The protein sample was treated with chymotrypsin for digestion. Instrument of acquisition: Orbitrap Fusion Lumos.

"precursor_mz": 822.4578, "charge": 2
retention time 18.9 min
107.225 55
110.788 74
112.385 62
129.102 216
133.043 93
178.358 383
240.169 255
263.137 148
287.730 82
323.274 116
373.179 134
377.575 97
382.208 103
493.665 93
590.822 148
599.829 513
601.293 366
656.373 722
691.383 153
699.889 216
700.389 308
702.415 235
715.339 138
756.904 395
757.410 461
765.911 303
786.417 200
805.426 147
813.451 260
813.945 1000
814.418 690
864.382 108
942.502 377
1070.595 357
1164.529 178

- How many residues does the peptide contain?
  14 residues in total.

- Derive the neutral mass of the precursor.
  By the relation M = (m/z − 1.00728) × 2, M is 1642.901 Da.

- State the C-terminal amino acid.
  L/I, leucine or isoleucine.

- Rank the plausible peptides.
  RSEIDNVKKQISNL
Posterior probability: 99%

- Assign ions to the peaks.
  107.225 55 [none]
110.788 74 [none]
112.385 62 [none]
129.102 216 [none]
133.043 93 [none]
178.358 383 [none]
240.169 255 [none]
263.137 148 [none]
287.730 82 [none]
323.274 116 [none]
373.179 134 [b3]
377.575 97 [none]
382.208 103 [none]
493.665 93 [none]
590.822 148 [b10-18(2+)]
599.829 513 [b10(2+)]
601.293 366 [b5]
656.373 722 [b11(2+)]
691.383 153 [b12-17(2+)]
699.889 216 [b12(2+)]
700.389 308 [b12(2+)+i]
702.415 235 [y6]
715.339 138 [b6]
756.904 395 [b13(2+)]
757.410 461 [b13(2+)+i]
765.911 303 [none]
786.417 200 [none]
805.426 147 [none]
813.451 260 [prec-18(2+)]
813.945 1000 [prec-17(2+)]
814.418 690 [none]
864.382 108 [none]
942.502 377 [b8]
1070.595 357 [b9]
1164.529 178 [none]

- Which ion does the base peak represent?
  It is prec-17(2+) at m/z 813.945: the whole peptide after loss of ammonia.

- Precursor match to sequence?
  The error is +0.5 ppm relative to the theoretical m/z of 822.4574.

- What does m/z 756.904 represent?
  Assignment for m/z 756.904: b13(2+), i.e. the first 13 residues (RSEIDNVKKQISN), charge 2+.